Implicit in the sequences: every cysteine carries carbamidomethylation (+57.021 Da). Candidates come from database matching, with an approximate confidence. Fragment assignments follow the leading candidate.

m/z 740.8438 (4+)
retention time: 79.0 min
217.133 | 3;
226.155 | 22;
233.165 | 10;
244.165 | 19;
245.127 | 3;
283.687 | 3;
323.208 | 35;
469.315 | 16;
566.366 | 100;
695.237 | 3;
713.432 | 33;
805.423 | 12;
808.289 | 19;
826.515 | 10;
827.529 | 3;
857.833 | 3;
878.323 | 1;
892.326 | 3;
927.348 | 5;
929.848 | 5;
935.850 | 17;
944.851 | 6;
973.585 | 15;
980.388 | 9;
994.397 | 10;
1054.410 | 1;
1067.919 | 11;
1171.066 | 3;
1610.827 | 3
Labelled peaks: [(244.165, "y2"), (469.315, "y4"), (566.366, "y5"), (283.687, "y5^2+"), (713.432, "y6"), (826.515, "y7"), (973.585, "y8"), (805.423, "y14^2+"), (808.289, "b13^2+"), (857.833, "b14^2+"), (944.851, "b16^2+"), (994.397, "b17^2+"), (1067.919, "b18^2+"), (226.155, "y2-H2O"), (892.326, "b15-H2O^2+"), (935.850, "b16-H2O^2+"), (217.133, "internal FP-CO"), (245.127, "internal FP"), (323.208, "internal PPK")]
Top hit: DCGCKPCICTVPEVSSVFIFPPKPK with a potassium ion in place of a proton (+37.956 Da) (unlocalised) (possible, 40%); else another sequence or form (possible, 60%)

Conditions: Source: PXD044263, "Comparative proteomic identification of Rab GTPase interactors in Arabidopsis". Organism: Arabidopsis thaliana. Recorded for this sample: strain: Col-0; material: roots; treatment: naphthyl acetic acid; dose: 5 µM; time: 3 days after treatment (17 days growth); medium: 0.3x Murashige and Skoog, 1% sucrose, liquid; extract: anti-GFP co-immunoprecipitation of crosslinked microsomes. Digested with trypsin. Acquisition instrument: Q Exactive.